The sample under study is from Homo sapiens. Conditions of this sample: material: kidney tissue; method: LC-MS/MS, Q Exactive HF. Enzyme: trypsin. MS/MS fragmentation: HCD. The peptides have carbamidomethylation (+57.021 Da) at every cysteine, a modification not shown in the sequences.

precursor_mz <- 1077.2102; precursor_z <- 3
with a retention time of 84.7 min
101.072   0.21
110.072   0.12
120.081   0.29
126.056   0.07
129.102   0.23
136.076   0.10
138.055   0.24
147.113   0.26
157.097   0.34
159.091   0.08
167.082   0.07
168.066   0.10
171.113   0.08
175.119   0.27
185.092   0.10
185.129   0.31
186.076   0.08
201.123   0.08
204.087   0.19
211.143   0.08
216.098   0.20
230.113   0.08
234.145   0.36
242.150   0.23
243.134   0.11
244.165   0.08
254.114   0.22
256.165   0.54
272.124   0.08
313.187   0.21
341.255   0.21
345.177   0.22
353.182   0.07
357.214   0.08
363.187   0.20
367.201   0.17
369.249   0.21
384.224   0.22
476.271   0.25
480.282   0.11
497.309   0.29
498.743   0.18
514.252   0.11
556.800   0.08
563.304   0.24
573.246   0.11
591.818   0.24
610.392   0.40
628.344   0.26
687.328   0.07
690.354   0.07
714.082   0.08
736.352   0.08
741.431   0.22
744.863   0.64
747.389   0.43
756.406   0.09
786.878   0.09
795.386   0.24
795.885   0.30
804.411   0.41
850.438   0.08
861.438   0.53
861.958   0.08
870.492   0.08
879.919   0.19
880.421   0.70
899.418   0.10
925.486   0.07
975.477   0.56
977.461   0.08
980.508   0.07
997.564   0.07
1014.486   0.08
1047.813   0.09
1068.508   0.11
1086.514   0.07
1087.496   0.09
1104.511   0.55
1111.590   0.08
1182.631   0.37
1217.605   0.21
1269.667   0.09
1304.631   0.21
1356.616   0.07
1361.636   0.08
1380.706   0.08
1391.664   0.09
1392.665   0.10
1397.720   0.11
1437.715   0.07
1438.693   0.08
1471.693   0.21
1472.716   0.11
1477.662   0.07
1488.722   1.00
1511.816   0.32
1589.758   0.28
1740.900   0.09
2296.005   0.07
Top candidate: LAALQLMQQNASQLETPSSLENGGPSSLESK at M+1 0.90
Modifications: none
Calculated mass: 3227.5980 Da
Source protein: Clustered mitochondria protein homolog (CLUH, O75153)
Location: 623-653
Measured neutral mass: 3228.609 Da (M+1 peak)
Explained peaks:
147.113 y1
234.145 y2
363.187 y3
476.271 y4
563.304 y5
747.389 y7
804.411 y8
861.438 y9
975.477 y10
1104.511 y11
1217.605 y12
1304.631 y13
1391.664 y14
1488.722 y15
744.863 y15 2+
1589.758 y16
795.386 y16 2+
185.129 b2
256.165 b3
369.249 b4
497.309 b5
610.392 b6
741.431 b7
1111.590 b10
1182.631 b11
1269.667 b12
1397.720 b13
1740.900 b16
129.102 y1-H2O
345.177 y3-H2O
1086.514 y11-H2O
1087.496 y11-NH3
687.328 y14-H2O 2+
1471.693 y15-NH3
736.352 y15-NH3 2+
786.878 y16-NH3 2+
480.282 b5-NH3
1380.706 b13-NH3
341.255 a4
157.097 internal-PS-CO
167.082 internal-PS-H2O
185.092 internal-PS
201.123 internal-SL
216.098 internal-SQ
242.150 internal-LQ
243.134 internal-LE
254.114 internal-PSS-H2O
272.124 internal-PSS
313.187 internal-ALQ
384.224 internal-AALQ
514.252 internal-PSSLE
101.072 immonium Q
795.885 y16 2+ M+1
1392.665 y14 M+1